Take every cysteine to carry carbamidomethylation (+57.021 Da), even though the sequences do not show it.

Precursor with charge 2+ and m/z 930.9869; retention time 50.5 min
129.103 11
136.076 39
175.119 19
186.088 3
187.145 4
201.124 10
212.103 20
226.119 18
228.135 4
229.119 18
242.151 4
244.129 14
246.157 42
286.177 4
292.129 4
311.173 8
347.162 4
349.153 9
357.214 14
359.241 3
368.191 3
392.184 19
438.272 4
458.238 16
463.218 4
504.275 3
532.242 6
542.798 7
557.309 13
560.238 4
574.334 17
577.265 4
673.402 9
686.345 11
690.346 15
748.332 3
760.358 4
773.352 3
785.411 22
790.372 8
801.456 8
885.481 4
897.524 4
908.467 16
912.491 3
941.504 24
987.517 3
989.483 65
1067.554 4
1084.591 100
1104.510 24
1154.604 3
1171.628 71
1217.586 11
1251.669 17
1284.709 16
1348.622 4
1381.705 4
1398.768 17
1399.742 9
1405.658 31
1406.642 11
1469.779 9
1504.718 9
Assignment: DLYANLSPWQVSQIAR
Estimated probability: 0.99
Competing matches: -
Mods: none
Elemental formula: C84H129N23O25
Precursor error: +3.4 ppm
Matched intensity: 54%
Bonds covered: 12 of 15
Neutral mass: 1859.959 Da
Annotated peaks:
Imm-Y 136.076
y1 175.119
internal AN 186.088
a2 201.124
internal NL 228.135
b2 229.119
internal QI 242.151
y2 246.157
internal YAN 349.153
y3 359.241
b3 392.184
b4 463.218
y9++ 542.798
y5-NH3 557.309
b5-NH3 560.238
y5 574.334
b5 577.265
y6 673.402
b6 690.346
b7-NH3 760.358
y7 801.456
y9-NH3 1067.554
y9 1084.591
y10-NH3 1154.604
y10 1171.628
y11 1284.709
y12-NH3 1381.705
y12 1398.768
y13 1469.779

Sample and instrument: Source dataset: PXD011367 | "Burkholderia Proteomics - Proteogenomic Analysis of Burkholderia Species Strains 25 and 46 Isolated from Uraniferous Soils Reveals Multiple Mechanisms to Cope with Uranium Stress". Source organism: Burkholderia sp. H5.7(2011). Sample conditions: strain: SRS-46; genome: SAMN08567954; material: cells; treatment: untreated (no uranium); dose: 0 µM uranium; time: 1 day; medium: 4 M medium with 0.04% yeast extract. enzyme=trypsin. The instrument was Q Exactive.